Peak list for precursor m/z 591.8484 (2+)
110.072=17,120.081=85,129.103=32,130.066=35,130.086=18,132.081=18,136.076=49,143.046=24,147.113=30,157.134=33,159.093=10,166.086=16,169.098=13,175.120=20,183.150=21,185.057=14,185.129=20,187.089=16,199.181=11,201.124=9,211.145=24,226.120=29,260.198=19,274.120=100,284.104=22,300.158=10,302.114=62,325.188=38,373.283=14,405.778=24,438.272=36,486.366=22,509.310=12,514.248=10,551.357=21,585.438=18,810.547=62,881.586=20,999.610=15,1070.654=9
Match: DWAPQVLILK (99%)
Modifications: none; Chemical formula: C57H91N13O14; Backbone bonds with an ion: 7 of 9; Observed mass: 1181.682 Da
Marked peaks:
147.113  y1
260.198  y2
373.283  y3
486.366  y4
585.438  y5
810.547  y7
405.778  y7(2+)
881.586  y8
302.114  b2
129.103  y1-H2O
130.086  y1-NH3
284.104  b2-H2O
274.120  a2
325.188  internal PQV
438.272  internal PQVL
551.357  internal PQVLI
159.093  immonium W

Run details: Protease: trypsin. Fragmentation method: HCD.